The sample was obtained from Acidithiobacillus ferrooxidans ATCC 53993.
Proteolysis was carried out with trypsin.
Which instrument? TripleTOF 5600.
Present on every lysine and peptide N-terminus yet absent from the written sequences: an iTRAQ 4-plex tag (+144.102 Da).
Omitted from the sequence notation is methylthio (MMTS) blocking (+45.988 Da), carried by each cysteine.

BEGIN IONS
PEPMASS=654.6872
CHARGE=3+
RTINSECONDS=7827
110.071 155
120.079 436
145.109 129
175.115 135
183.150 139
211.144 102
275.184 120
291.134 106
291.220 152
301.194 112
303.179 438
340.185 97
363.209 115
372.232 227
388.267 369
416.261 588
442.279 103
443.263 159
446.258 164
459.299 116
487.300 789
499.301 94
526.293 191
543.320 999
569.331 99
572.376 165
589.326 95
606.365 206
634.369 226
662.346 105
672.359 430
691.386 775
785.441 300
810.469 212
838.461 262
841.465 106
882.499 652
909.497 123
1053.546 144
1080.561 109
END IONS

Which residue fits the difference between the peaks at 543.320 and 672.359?
Spacing 129.039 -> glutamate (E), residue mass 129.043.

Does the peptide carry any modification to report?
No modifications to list.

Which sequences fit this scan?
- GTIAFGFAGNPLEPTAVR - 0.99

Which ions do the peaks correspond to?
543.320: y5, 487.300: b4, 691.386: b6, 882.499: y8, 416.261: b3, 303.179: b2, 120.079: imm. F, 672.359: y6, 388.267: a3, 785.441: y7, 838.461: b7, 634.369: b5, 526.293: y5-NH3, 183.150: PL-CO internal, 145.109: whole tag, 909.497: b8, 275.184: a2, 1080.561: b10, 211.144: PL internal, 340.185: PLE internal

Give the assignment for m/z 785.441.
The signal at m/z 785.441 is annotated y7: the last 7 residues (LEPTAVR), charge 1+.